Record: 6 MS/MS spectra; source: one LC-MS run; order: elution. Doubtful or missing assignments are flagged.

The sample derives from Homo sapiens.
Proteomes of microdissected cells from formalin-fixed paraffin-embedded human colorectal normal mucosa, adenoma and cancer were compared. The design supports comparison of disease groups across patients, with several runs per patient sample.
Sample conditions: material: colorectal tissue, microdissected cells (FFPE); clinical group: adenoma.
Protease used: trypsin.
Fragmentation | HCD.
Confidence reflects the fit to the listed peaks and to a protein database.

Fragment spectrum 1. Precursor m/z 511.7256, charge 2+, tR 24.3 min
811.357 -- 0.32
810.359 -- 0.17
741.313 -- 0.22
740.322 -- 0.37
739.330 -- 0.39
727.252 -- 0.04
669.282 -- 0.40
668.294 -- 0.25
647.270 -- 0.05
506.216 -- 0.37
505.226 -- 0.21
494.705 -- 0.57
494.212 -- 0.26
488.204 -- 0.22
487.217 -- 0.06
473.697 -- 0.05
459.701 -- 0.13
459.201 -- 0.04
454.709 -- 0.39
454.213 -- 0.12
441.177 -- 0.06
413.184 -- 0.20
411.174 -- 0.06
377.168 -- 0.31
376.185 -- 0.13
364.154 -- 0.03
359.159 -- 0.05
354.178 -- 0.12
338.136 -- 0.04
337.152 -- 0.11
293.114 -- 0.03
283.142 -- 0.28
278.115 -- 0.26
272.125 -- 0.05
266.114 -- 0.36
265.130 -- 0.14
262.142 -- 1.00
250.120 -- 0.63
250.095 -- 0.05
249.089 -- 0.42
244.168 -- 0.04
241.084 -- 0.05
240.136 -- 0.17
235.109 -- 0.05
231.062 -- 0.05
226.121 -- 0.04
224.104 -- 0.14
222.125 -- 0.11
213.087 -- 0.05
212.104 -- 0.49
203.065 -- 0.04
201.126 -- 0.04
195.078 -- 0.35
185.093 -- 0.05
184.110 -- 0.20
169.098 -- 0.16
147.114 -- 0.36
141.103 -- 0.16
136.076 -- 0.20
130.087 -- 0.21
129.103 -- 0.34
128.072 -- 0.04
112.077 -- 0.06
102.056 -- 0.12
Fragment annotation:
y1: 147.114
y2: 262.142
y3: 377.168
y4: 506.216
y5: 669.282
y6: 740.322
y7: 811.357
y8^2: 454.709
b2: 212.104
b3: 283.142
b4: 354.178
y1-H2O: 129.103
y1-NH3: 130.087
y3-H2O: 359.159
y4-H2O: 488.204
b2-NH3: 195.078
b3-H2O: 265.130
b3-NH3: 266.114
b4-NH3: 337.152
a2: 184.110
int PA-CO: 141.103
int PA: 169.098
int N[Deamidated]D: 231.062
int AY: 235.109
int PAA: 240.136
int YE: 293.114
int AYE: 364.154
int PAAYEN[Deamidated]: 647.270
imm E: 102.056
imm Y: 136.076
Putative peptide: NPAAYEN[Deamidated]DK
Confidence: 75%
Lower-ranked matches: NPAAYENDK as its M+1 isotope, 15%

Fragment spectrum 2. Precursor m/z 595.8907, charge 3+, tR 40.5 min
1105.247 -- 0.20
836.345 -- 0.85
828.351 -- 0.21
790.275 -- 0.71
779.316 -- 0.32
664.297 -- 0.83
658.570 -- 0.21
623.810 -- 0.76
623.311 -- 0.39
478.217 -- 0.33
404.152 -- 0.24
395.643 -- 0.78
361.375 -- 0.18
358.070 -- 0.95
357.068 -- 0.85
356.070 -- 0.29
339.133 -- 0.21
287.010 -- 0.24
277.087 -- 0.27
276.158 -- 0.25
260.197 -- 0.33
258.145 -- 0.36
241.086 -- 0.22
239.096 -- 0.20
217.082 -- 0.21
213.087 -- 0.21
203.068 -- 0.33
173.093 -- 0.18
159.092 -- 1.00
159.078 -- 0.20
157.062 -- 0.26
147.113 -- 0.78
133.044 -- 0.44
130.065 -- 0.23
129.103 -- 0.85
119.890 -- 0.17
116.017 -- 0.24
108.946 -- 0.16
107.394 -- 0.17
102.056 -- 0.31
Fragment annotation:
y1: 147.113
y2: 276.158
y4: 478.217
y5: 664.297
y6: 779.316
y7: 836.345
b6: 790.275
b6^2: 395.643
y1-H2O: 129.103
y2-H2O: 258.145
a1: 133.044
int SD: 203.068
imm E: 102.056
imm W: 159.092
Putative peptide: C[Carbamidomethyl]DRENDC[Carbamidomethyl]GDWSDEK
Confidence: 99%
Lower-ranked matches: none close
Explained intensity: 51%
Cleavages seen: 7 of 13

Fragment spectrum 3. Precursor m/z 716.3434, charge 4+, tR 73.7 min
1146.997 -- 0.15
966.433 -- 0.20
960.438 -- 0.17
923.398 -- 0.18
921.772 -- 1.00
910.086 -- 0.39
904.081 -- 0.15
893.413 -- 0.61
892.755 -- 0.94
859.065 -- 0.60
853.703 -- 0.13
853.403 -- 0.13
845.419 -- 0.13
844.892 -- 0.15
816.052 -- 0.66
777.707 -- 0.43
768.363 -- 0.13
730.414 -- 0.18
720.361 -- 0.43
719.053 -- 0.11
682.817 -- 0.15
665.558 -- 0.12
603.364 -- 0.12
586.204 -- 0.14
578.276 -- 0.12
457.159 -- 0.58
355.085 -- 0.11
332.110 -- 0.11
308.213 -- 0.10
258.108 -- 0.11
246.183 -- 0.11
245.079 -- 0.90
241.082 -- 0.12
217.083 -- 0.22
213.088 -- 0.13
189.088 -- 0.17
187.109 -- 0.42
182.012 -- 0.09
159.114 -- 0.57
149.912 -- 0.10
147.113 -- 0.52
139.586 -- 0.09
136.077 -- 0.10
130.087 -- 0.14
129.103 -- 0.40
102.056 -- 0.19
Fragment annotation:
y1: 147.113
y2: 246.183
y7: 730.414
y21^3: 720.361
y23^3: 777.707
y24^3: 816.052
y25^3: 859.065
y26^3: 892.755
y27^3: 921.772
b2: 187.109
y1-H2O: 129.103
y1-NH3: 130.087
a2: 159.114
int ST: 189.088
int TD: 217.083
int EN[Deamidated]: 245.079
int QE: 258.108
int TDD: 332.110
imm E: 102.056
Putative peptide: VSTEN[Deamidated]GDAPRERGSSLSGTDDGAQEVVK
Confidence: 90%
Lower-ranked matches: none close
Explained intensity: 63%
Cleavages seen: 9 of 27

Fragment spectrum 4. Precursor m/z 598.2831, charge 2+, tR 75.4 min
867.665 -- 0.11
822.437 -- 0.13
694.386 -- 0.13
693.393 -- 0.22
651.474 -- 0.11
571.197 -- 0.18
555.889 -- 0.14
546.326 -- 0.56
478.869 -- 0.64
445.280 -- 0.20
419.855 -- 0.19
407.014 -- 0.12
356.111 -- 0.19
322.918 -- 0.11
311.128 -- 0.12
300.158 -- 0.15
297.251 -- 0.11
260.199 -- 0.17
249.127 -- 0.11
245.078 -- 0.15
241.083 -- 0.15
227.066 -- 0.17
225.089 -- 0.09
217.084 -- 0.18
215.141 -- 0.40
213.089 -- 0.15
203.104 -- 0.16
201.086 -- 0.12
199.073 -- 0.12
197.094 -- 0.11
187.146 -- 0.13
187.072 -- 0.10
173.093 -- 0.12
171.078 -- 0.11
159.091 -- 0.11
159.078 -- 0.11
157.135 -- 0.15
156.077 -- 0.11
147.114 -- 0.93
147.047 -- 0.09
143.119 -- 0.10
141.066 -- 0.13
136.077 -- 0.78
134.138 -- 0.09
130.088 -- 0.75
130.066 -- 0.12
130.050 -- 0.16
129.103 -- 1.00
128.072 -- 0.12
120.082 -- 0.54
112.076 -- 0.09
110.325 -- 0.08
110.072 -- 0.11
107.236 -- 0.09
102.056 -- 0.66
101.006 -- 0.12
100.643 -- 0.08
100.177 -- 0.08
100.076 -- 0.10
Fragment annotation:
y1: 147.114
y2: 260.199
y4: 445.280
y5: 546.326
y6: 693.393
y7: 822.437
b2: 245.078
y1-H2O: 129.103
y1-NH3: 130.088
b2-H2O: 227.066
b3-H2O: 356.111
a1: 102.056
a2: 217.084
imm F: 120.082
Putative peptide: EN[Deamidated]EEFTGQLK
Confidence: 99%
Lower-ranked matches: none close
Explained intensity: 46%
Cleavages seen: 7 of 9

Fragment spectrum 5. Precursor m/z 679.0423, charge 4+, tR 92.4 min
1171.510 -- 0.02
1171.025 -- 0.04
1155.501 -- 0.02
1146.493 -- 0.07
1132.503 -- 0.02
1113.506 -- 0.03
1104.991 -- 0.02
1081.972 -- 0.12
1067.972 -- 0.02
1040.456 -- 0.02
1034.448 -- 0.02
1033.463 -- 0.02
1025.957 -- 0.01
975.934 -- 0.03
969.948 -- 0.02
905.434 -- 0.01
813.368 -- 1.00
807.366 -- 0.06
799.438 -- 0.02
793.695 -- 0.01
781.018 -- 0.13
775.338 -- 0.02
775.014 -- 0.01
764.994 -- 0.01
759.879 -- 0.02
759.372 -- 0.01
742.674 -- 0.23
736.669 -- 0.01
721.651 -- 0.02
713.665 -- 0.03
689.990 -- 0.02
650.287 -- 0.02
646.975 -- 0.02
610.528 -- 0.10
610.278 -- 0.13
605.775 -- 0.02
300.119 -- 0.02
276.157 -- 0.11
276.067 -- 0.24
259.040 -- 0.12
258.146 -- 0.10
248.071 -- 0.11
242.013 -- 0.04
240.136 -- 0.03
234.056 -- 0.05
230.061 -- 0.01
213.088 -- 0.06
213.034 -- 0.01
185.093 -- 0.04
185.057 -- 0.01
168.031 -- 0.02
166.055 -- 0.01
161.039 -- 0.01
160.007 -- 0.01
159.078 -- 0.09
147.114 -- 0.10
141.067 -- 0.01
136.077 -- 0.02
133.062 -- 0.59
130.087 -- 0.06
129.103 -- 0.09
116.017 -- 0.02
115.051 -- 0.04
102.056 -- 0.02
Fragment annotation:
y1: 147.114
y2: 276.157
y8: 1033.463
y12^2: 759.372
y14^2: 905.434
y15^2: 969.948
y15^3: 646.975
y16^3: 689.990
y17^3: 713.665
y18^2: 1113.506
y18^3: 742.674
y19^2: 1171.025
y19^3: 781.018
y20^3: 813.368
y20^4: 610.278
y21^4: 650.287
b2: 276.067
y1-H2O: 129.103
y1-NH3: 130.087
y2-H2O: 258.146
y16-NH3^2: 1025.957
y18-NH3^2: 1104.991
a2: 248.071
int SA-H2O: 141.067
int SA: 159.078
int PD-CO: 185.093
int PD: 213.088
int PDS: 300.119
imm E: 102.056
imm Y: 136.077
y20^4 13C: 610.528
y12^2 13C: 759.879
Putative peptide: DC[Carbamidomethyl]PDSAEEYERATRYNYTSEEK
Confidence: 99%
Lower-ranked matches: none close
Explained intensity: 66%
Cleavages seen: 12 of 21

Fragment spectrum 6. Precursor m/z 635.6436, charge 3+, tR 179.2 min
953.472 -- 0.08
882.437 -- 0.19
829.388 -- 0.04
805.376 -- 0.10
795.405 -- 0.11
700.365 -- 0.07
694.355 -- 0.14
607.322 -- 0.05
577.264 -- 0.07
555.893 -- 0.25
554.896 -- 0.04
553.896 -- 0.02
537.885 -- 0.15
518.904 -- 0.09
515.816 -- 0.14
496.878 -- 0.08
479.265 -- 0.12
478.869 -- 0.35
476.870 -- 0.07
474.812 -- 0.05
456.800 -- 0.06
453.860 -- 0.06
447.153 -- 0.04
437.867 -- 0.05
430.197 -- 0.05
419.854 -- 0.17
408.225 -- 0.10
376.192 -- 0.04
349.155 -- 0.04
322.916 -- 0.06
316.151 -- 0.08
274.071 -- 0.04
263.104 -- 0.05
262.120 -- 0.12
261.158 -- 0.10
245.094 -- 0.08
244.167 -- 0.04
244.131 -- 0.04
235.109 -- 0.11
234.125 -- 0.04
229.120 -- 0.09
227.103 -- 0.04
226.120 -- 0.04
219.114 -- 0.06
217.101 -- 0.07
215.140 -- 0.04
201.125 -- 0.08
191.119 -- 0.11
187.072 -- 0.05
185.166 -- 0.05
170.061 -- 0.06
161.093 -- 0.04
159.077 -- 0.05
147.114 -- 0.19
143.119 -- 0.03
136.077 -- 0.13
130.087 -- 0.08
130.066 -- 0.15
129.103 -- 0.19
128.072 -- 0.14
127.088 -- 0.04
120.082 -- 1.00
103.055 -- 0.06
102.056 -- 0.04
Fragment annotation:
y1: 147.114
y2: 261.158
y3: 408.225
y4: 479.265
y5: 607.322
y6: 694.355
y7: 795.405
y8: 882.437
y9: 953.472
b2: 262.120
b3: 349.155
b5: 577.264
b7: 805.376
y1-H2O: 129.103
y1-NH3: 130.087
y2-NH3: 244.131
b2-NH3: 245.094
b4-NH3: 447.153
a2: 234.125
int AS: 159.077
int FA-CO: 191.119
int DL-CO: 201.125
int FA: 219.114
int DL: 229.120
int DF-CO: 235.109
int DF: 263.104
int SDL: 316.151
int NSDL: 430.197
imm F: 120.082
Putative peptide: FNSDLIDFASTSQAFNK
Confidence: 99%
Lower-ranked matches: none close
Explained intensity: 55%
Cleavages seen: 13 of 16